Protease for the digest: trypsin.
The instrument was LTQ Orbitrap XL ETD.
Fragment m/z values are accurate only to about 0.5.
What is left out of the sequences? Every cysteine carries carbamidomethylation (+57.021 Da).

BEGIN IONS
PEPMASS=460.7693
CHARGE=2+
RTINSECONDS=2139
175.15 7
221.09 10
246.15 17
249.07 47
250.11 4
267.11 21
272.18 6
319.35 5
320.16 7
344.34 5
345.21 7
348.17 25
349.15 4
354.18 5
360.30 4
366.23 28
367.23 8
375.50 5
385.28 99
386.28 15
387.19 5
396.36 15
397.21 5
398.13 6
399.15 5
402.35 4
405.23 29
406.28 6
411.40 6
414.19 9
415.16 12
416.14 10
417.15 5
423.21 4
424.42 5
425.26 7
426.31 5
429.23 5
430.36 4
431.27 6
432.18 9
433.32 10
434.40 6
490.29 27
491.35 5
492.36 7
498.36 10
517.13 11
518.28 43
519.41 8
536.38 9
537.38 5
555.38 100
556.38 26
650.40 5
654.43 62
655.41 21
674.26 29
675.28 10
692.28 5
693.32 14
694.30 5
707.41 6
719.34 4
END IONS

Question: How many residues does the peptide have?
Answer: Number of residues: 8.

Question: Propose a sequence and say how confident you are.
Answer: EHVGLPIR
Match confidence: confident

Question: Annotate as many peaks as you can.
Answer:
| m/z | ion |
|---|---|
| 175.15 | y1+ |
| 249.07 | b2-H2O+ |
| 267.11 | b2+ |
| 348.17 | b3-H2O+ |
| 366.23 | b3+ |
| 385.28 | y3+ |
| 386.28 | y3+ M+1 |
| 396.36 | y7++ |
| 405.23 | b4-H2O+ |
| 406.28 | b4-H2O+ M+1 |
| 423.21 | b4+ |
| 498.36 | y4+ |
| 518.28 | b5-H2O+ |
| 519.41 | b5-H2O+ M+1 |
| 536.38 | b5+ |
| 555.38 | y5+ |
| 556.38 | y5+ M+1 |
| 654.43 | y6+ |
| 655.41 | y6+ M+1 |